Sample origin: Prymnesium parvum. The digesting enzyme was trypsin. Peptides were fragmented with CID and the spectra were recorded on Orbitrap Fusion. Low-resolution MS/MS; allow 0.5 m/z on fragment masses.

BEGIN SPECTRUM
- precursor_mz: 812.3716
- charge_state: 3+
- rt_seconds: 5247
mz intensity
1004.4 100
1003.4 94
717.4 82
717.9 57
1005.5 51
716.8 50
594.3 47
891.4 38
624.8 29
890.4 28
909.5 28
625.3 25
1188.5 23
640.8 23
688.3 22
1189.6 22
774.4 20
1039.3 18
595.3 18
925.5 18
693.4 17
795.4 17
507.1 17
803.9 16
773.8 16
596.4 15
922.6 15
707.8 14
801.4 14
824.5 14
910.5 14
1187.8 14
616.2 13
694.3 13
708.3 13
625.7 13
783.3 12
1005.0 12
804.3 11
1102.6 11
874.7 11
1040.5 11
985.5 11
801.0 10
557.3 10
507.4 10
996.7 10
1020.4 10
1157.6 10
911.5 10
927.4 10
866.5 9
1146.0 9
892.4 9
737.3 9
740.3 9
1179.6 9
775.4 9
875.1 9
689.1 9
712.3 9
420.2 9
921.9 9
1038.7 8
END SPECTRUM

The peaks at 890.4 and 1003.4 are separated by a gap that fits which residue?
Between the peaks lies a gap of 113.0, matching leucine or isoleucine (L/I), for which the residue mass is 113.1.

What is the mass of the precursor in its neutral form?
The m/z less the proton mass (1.00728), all multiplied by 3, is 2434.093 Da.

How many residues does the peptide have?
It contains 23 residues.

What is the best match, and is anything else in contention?
  VVQDDMSDLPSPIETDVSSDASK: 99%

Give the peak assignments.
b(9): 1003.4
y(14)++: 716.8
y(6): 594.3
y(12)++: 624.8
b(8): 890.4
y(9): 909.5
b(6): 688.3
y(6) M+1: 595.3
y(7): 693.4
y(9) M+1: 910.5
y(17)++: 874.7
b(9)-H2O: 985.5
b(5): 557.3
b(6) M+1: 689.1
y(4): 420.2

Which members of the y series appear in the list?
y4, y6, y7, y9, y12, y14 and y17.

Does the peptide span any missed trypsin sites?
Missed sites: 0.

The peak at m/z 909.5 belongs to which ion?
m/z 909.5 is due to y(9), that is, the last 9 residues (TDVSSDASK), charge 1+.

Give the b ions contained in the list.
b5, b6, b8 and b9.